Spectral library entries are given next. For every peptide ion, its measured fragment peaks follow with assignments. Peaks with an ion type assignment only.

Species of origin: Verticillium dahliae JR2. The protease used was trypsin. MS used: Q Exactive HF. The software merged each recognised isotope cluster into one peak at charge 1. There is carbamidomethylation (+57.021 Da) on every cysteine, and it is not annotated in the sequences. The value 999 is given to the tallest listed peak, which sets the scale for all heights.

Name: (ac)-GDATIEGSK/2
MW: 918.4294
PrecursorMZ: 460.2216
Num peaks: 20
100.040 161 b1
129.103 577 y1-18
130.087 106 y1-17
147.113 235 y1
187.144 201 internal TI-28
215.067 418 b2
215.139 111 internal TI
234.146 150 y2
258.109 215 a3
286.104 250 b3
291.166 525 y3
369.139 219 b4-18
401.701 92 y8-18^2+
402.199 275 y4-18
420.208 656 y4
533.294 807 y5
634.342 999 y6
687.367 104 y7-18
705.383 208 y7
802.389 87 y8-18
Probability: 0.99

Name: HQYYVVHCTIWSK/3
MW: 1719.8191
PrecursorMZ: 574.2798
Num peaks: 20
129.102 762 y1-18
130.086 311 y1-17
136.075 745 immonium Y
147.113 740 y1
159.091 582 immonium W
216.135 181 y2-18
234.145 776 y2
249.097 184 b2-17
266.126 884 b2
327.134 193 internal YY
420.224 460 y3
429.190 210 b3
455.195 144 internal QYY
512.227 148 internal HCTI
592.257 468 b4
634.358 178 y5
691.319 724 b5
790.386 796 b6
794.381 999 y6
931.436 715 y7
Probability: 0.99

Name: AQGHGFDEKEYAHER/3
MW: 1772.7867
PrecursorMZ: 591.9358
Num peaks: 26
136.075 62 immonium Y
167.093 203 internal GH-28
175.120 260 y1
183.078 193 b2-17
195.087 232 internal GH
200.103 160 b2
252.108 51 internal GHG
304.161 125 y2
366.189 65 a4
394.182 142 b4
441.221 374 y3
457.182 51 internal HGFD
466.732 50 y7^2+
512.257 512 y4
531.253 65 y8^2+
675.321 999 y5
713.296 334 b7
759.338 85 y12^2+
786.350 59 y6-18
804.362 930 y6
842.342 269 b8
932.449 207 y7
1043.488 99 y8-18
1061.502 50 y8
1380.609 442 y11
1574.703 476 y13
Probability: 0.99

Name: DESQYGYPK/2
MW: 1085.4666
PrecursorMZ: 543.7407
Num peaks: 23
84.045 150 immonium E-18
84.081 95 immonium K-17
88.040 110 a1
101.071 68 immonium Q
102.055 127 immonium E
129.102 202 y1-18
130.086 77 y1-17
136.076 157 immonium Y
147.113 172 y1
198.087 42 internal SQ-18
216.098 178 internal SQ
217.082 971 a2
226.155 172 y2-18
244.165 999 y2
245.077 488 b2
314.097 43 b3-18
407.228 112 y3
436.181 71 internal SQYG
464.251 270 y4
627.314 450 y5
738.345 83 y6-17
755.376 84 y6
842.404 453 y7
Probability: 0.99